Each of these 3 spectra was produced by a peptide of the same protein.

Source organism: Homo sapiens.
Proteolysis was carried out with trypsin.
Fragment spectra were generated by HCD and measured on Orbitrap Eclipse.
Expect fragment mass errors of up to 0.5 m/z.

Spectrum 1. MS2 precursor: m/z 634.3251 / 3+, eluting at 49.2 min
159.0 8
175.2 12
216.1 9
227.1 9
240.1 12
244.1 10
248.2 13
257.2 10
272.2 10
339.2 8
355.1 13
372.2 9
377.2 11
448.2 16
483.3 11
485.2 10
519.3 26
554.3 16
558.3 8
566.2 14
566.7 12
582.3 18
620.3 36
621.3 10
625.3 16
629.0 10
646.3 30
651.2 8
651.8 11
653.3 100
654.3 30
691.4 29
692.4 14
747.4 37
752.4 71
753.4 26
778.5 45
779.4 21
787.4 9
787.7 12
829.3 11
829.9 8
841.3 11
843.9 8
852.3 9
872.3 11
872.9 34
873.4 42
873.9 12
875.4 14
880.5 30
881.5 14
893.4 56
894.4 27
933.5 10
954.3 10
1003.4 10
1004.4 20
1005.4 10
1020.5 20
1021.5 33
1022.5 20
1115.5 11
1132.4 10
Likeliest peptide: VPGISQAVQQDSATAAETK 99%
Assignments:
248.2: y(2) +TK
377.2: y(3) +E
448.2: y(4) +A
519.3: y(5) +A
620.3: y(6) +T
691.4: y(7) +A
778.5: y(8) +S
893.4: y(9) +D
1021.5: y(10) +Q
582.3: b(6)
653.3: b(7) +A
752.4: b(8) +V
880.5: b(9) +Q
1004.4: y(10)-NH3
651.2: y(13)-H2O++
625.3: y(12)++ or a(7)
621.3: y(6) isotope
654.3: b(7) isotope
692.4: y(7) isotope
753.4: b(8) isotope
779.4: y(8) isotope
881.5: b(9) isotope
894.4: y(9) isotope
1005.4: y(10)-NH3 isotope
1022.5: y(10) isotope

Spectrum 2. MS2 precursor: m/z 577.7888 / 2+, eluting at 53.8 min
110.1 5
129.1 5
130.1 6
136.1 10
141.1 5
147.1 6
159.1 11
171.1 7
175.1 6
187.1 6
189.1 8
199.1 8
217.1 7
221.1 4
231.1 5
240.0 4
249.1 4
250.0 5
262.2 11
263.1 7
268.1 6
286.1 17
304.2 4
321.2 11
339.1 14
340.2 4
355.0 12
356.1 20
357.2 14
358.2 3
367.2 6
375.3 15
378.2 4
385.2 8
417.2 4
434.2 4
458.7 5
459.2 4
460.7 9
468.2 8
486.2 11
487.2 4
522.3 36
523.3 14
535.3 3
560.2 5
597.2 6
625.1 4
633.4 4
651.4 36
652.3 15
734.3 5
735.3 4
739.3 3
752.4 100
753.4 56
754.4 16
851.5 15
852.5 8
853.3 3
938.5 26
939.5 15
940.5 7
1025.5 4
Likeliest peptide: ESSVTEFISR 99%
Assignments:
175.1: y(1) +R
262.2: y(2) +S
375.3: y(3) +I
522.3: y(4) +F
651.4: y(5) +E
752.4: y(6) +T
851.5: y(7) +V
938.5: y(8) +S
1025.5: y(9) +S
217.1: b(2) +ES
304.2: b(3) +S
734.3: y(6)-H2O
199.1: b(2)-H2O
286.1: b(3)-H2O
385.2: b(4)-H2O
486.2: b(5)-H2O
189.1: a(2)
487.2: b(5)-H2O isotope
523.3: y(4) isotope
652.3: y(5) isotope
753.4: y(6) isotope
852.5: y(7) isotope
939.5: y(8) isotope

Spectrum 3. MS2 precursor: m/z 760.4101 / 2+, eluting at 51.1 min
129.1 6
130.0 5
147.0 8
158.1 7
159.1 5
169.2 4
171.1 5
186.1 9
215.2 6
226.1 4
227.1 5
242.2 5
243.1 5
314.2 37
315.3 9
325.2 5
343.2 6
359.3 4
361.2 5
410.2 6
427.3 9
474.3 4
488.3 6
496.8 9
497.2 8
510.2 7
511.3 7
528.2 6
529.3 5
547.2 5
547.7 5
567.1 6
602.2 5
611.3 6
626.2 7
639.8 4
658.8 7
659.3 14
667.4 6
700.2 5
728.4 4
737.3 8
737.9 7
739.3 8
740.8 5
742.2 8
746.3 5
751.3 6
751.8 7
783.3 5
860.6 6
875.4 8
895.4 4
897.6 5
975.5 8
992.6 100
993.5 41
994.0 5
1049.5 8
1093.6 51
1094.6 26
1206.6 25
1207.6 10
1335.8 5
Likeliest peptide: NAQITPGVQHLWR 99%
Assignments:
361.2: y(2) +WR
474.3: y(3) +L
611.3: y(4) +H
739.3: y(5) +Q
992.6: y(8) +PGV
496.8: y(8)++
1093.6: y(9) +T
1206.6: y(10) +I
186.1: b(2) +NA
314.2: b(3) +Q
427.3: b(4) +I
528.2: b(5) +T
343.2: y(2)-H2O
975.5: y(8)-NH3
169.2: b(2)-NH3
410.2: b(4)-NH3
510.2: b(5)-H2O
511.3: b(5)-NH3
993.5: y(8) isotope
1094.6: y(9) isotope
1207.6: y(10) isotope

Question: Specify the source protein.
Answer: NACHT, LRR and PYD domains-containing protein 5 (NLRP5, P59047).

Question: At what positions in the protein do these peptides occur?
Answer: VPGISQAVQQDSATAAETK (168-186), ESSVTEFISR (329-338), NAQITPGVQHLWR (819-831).

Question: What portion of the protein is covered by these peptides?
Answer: The coverage comes to 42 of 1200 residues, or 4%.